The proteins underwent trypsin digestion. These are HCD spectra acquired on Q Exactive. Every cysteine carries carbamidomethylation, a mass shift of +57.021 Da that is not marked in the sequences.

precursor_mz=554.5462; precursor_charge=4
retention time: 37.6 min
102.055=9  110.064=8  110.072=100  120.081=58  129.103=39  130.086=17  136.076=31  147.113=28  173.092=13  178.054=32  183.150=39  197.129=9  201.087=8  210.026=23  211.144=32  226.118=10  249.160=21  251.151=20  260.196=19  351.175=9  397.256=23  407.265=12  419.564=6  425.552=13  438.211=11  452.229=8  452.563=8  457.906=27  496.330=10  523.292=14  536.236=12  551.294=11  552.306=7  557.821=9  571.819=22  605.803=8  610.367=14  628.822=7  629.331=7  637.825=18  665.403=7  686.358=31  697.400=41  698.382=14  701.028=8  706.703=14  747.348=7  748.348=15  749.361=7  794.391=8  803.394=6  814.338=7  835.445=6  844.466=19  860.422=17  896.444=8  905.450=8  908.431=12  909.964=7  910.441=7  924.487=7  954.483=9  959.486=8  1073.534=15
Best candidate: PPIVNKENLHNDFSNVHLK (prob. 98%)
Modified residues: none
Bonds covered: 13 of 18
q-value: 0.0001
Order not fixed by the main ion series: P2-I3, N5-L9
Assignments: 102.055 is immonium E | 110.072 is immonium H | 120.081 is immonium F | 129.103 is y_1-H2O | 130.086 is y_1-NH3 | 147.113 is y_1 | 183.150 is PI-CO internal | 211.144 is PI internal | 251.151 is LH internal | 260.196 is y_2 | 351.175 is NVH internal | 397.256 is y_3 | 407.265 is b_4 | 419.564 is b_11+++ | 438.211 is SNVH internal | 457.906 is b_12+++ | 496.330 is y_4 | 571.819 is b_10++ | 605.803 is y_10++ | 610.367 is y_5 | 686.358 is b_12++ | 697.400 is y_6 | 706.703 is y_18+++ | 794.391 is b_14-H2O++ | 803.394 is b_14++ | 844.466 is y_7 | 860.422 is b_15++ | 896.444 is y_15-NH3++ | 909.964 is b_16++ | 954.483 is y_16++ | 959.486 is y_8 | 1073.534 is y_9